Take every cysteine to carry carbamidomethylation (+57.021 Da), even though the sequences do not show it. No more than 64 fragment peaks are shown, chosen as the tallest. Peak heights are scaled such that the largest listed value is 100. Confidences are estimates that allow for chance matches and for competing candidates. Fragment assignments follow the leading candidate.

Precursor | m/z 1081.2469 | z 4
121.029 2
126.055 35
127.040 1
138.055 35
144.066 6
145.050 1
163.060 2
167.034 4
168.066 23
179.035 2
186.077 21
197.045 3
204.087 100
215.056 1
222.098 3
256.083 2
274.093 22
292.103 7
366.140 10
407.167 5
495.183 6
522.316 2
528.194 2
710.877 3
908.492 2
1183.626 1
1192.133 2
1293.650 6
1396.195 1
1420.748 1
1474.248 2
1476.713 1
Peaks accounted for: no ion series assigned
Best hit: not identified
Precursor neutral mass: 4320.958 Da

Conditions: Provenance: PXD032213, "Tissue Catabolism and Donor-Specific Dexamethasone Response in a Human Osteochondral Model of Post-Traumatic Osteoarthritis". Sample origin: Homo sapiens. Sample details: material: articular cartilage; clinical group: normal (Collins grade 0-1); treatment: no treatment; time: 21 days culture; medium: low-glucose phenol red-free DMEM. Proteins were digested with trypsin. Instrument and fragmentation method: Q Exactive HF-X, HCD.